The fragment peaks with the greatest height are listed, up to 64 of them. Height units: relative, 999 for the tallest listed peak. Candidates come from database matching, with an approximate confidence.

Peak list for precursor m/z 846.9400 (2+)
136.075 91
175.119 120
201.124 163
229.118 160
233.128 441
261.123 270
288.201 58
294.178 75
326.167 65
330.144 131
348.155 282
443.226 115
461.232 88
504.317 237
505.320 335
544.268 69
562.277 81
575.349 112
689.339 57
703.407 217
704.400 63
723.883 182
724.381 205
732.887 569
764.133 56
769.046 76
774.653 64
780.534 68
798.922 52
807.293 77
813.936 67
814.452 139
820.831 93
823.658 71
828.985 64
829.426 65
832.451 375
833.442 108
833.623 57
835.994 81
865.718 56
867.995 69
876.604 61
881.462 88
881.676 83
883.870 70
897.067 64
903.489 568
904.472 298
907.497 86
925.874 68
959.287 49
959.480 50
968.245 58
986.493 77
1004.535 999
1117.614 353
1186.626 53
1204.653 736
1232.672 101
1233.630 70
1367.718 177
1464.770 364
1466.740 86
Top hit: VEPYSLTAQ[Deamidated]QSSLIR
Probability: 0.95
Next best: VEPYSLTAQQ[Deamidated]SSLIR - 0.05
Modifications: deamidation on Q9
Calculated mass: 1691.8730 Da
Precursor mass error: -4.5 ppm
Matched intensity: 64%
Protein: E3 ubiquitin-protein ligase UHRF1 (UHRF1, Q96T88)
Protein positions: 671-685
Residues the ladder does not order: V1-E2, S11-L13
Annotated peaks for the leading candidate: 175.119 -> y1 | 288.201 -> y2 | 575.349 -> y5 | 703.407 -> y6 | 832.451 -> y7 | 903.489 -> y8 | 1004.535 -> y9 | 1117.614 -> y10 | 1204.653 -> y11 | 1367.718 -> y12 | 1464.770 -> y13 | 732.887 -> y13 2+ | 229.118 -> b2 | 326.167 -> b3 | 1186.626 -> y11-H2O | 723.883 -> y13-H2O 2+ | 724.381 -> y13-NH3 2+ | 201.124 -> a2 | 233.128 -> int(PY-CO) | 261.123 -> int(PY) | 330.144 -> int(PYS-H2O) | 348.155 -> int(PYS) | 136.075 -> immonium Y

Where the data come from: The origin of the sample is Homo sapiens. The sample: run type: fraction series; strain: HEK293; material: cells; fraction: 14. The proteins had been digested by trypsin. Fragmentation = HCD.